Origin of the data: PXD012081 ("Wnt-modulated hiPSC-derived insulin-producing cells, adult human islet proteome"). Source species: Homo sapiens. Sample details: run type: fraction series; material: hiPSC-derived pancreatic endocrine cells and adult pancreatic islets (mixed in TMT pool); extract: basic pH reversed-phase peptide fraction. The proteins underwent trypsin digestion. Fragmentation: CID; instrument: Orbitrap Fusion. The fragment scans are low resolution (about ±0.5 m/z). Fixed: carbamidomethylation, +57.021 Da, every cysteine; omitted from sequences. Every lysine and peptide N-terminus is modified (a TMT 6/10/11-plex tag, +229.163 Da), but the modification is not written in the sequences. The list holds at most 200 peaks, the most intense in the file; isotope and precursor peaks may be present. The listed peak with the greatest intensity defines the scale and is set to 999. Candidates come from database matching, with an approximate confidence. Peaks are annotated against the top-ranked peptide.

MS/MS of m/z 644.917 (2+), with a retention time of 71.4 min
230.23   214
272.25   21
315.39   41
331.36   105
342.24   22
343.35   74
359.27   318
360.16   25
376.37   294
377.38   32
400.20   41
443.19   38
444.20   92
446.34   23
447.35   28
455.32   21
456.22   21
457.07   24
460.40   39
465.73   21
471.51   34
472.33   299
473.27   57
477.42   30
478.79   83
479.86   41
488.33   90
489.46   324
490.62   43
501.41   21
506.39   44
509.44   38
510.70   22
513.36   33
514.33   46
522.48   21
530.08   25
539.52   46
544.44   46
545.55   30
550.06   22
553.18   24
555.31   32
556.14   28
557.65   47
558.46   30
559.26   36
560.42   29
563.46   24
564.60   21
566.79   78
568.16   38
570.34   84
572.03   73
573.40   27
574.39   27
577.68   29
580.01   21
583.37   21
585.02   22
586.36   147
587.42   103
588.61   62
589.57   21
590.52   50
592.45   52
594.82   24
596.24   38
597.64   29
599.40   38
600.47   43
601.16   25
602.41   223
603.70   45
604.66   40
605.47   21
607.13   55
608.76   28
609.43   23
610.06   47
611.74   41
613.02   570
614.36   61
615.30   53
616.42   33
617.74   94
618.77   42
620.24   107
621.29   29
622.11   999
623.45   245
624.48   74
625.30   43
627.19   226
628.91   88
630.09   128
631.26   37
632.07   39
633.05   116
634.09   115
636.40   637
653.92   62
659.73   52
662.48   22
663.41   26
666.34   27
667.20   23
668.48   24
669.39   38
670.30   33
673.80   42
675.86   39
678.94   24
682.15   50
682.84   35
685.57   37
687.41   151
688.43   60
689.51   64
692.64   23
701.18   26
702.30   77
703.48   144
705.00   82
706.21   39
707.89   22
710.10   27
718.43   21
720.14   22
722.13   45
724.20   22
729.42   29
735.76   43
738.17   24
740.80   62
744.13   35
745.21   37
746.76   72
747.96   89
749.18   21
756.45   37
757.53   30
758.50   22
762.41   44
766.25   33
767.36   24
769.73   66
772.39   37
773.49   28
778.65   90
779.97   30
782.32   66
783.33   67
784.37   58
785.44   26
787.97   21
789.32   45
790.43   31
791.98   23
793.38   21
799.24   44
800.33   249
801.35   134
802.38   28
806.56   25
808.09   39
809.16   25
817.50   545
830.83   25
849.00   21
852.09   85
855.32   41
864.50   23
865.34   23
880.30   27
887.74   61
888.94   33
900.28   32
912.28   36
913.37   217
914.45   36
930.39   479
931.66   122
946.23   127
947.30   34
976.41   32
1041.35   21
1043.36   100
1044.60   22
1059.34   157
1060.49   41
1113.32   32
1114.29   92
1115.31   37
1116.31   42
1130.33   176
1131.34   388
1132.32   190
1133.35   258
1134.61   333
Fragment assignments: 376.37 y1 +K, 489.46 y2 +L, 602.41 y3 +I, 703.48 y4 +T, 817.50 y5 +N, 359.27 b1 +E, 472.33 b2 +I, 586.36 b3 +N, 687.41 b4 +T, 669.39 b4-18, 331.36 a1, 636.40 precursor-18^2, 360.16 b1 iso1, 377.38 y1 iso1, 473.27 b2 iso1, 490.62 y2 iso1, 688.43 b4 iso1
Ranked matches:
1. EINTILK, 0.99
Modified residues: only the fixed ones; Cleavages seen: 6 of 6; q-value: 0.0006; Precursor neutral mass: 1287.819 Da